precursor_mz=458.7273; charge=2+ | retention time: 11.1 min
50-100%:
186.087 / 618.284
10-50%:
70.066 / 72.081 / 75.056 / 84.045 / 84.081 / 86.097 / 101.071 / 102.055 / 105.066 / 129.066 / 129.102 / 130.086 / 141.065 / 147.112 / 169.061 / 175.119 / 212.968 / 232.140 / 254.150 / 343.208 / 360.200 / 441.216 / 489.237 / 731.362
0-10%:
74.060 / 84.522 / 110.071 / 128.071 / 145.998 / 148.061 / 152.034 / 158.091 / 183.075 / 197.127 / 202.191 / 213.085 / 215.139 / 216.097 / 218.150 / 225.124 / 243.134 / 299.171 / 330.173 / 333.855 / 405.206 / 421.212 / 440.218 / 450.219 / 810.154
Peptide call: GQLEEQGR
Match confidence: 99%
Modified residues: none | Monoisotopic mass: 915.4410 Da | Cleavages seen: 6 of 7 | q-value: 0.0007 | Species: Bos taurus | Measured neutral mass: 915.440 Da | Residues the ladder does not order: G1-Q2
Peak identities:
m/z 84.045: imm E-H2O
m/z 86.097: imm L/I
m/z 101.071: imm Q
m/z 102.055: imm E
m/z 158.091: a2+
m/z 169.061: b2-NH3+
m/z 175.119: y1+
m/z 186.087: b2+
m/z 215.139: int(LE-CO)
m/z 225.124: int(LE-H2O)
m/z 232.140: y2+
m/z 243.134: int(LE)
m/z 299.171: b3+
m/z 360.200: y3+
m/z 421.212: y7-H2O++
m/z 450.219: precursor-NH3++
m/z 489.237: y4+
m/z 618.284: y5+
m/z 731.362: y6+

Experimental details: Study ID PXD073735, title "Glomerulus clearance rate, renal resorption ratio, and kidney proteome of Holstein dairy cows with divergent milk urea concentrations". Sample origin: Bos taurus. Experimental condition: strain: German Holstein; material: kidney cortex and medulla; medium: total mixed ration, 15% crude protein. The peptides come from proteins digested with trypsin. Spectra were acquired on Q Exactive HF.